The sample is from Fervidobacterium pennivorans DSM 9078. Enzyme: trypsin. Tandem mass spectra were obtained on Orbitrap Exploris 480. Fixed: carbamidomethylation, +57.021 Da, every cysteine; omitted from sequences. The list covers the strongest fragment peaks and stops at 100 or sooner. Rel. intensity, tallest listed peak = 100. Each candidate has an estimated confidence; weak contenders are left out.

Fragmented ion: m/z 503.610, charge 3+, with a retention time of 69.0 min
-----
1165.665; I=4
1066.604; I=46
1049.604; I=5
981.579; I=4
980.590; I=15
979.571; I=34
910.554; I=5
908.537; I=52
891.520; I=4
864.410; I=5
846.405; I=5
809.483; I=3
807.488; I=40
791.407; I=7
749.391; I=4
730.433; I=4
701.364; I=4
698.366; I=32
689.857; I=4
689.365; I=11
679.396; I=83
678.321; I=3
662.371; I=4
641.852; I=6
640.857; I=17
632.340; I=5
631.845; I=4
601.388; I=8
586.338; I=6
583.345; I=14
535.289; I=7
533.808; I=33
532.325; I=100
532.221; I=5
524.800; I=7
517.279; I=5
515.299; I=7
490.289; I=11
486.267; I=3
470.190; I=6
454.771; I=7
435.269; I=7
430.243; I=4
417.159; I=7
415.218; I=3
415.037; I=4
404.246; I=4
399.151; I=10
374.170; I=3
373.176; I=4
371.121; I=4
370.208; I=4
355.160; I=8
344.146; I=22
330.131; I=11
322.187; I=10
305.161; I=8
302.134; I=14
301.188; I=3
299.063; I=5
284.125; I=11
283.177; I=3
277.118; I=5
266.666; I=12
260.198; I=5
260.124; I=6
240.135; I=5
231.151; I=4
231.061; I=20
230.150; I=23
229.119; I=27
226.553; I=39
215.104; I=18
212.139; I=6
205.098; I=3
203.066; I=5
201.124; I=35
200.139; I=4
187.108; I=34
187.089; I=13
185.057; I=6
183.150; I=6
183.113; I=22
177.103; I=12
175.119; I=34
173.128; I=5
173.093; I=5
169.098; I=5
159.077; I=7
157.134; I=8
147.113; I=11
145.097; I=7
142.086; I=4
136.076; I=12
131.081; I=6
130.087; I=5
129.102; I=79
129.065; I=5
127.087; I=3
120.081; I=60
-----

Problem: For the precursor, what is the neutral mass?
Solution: It is 1507.808 Da, since (m/z − 1.00728) × 3 gives that value.

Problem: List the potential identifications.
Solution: LDDVSATKFPIFR
P(correct): 0.99

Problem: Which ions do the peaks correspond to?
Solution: y1 = 175.119 | y2 = 322.187 | y3 = 435.269 | y4 = 532.325 | y4 2+ = 266.666 | y5 = 679.396 | y6 = 807.488 | y6 2+ = 404.246 | y7 = 908.537 | y7 2+ = 454.771 | y8 = 979.571 | y8 2+ = 490.289 | y9 = 1066.604 | y9 2+ = 533.808 | y10 = 1165.665 | y10 2+ = 583.345 | y11 2+ = 640.857 | y12 2+ = 698.366 | b2 = 229.119 | b3 = 344.146 | y2-NH3 = 305.161 | y4-NH3 = 515.299 | y5-NH3 = 662.371 | y7-NH3 = 891.520 | y9-H2O 2+ = 524.800 | y11-H2O 2+ = 631.845 | y11-NH3 2+ = 632.340 | y12-H2O 2+ = 689.365 | y12-NH3 2+ = 689.857 | a2 = 201.124 | internal SA-CO = 131.081 | internal AT-CO = 145.097 | internal SA = 159.077 | internal VS-H2O = 169.098 | internal AT = 173.093 | internal VS = 187.108 | internal DD-CO = 203.066 | internal TK-H2O = 212.139 | internal DV = 215.104 | internal TK = 230.150 | internal DD = 231.061 | internal SAT = 260.124 | internal ATK-H2O = 283.177 | internal DVS-H2O = 284.125 | internal ATK = 301.188 | internal DVS = 302.134 | internal DDV = 330.131 | internal DDVS = 417.159 | immonium F = 120.081

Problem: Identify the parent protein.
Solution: Probable glycine dehydrogenase (decarboxylating) subunit 2 (gcvPB, H9UCE6), residues 462 to 474.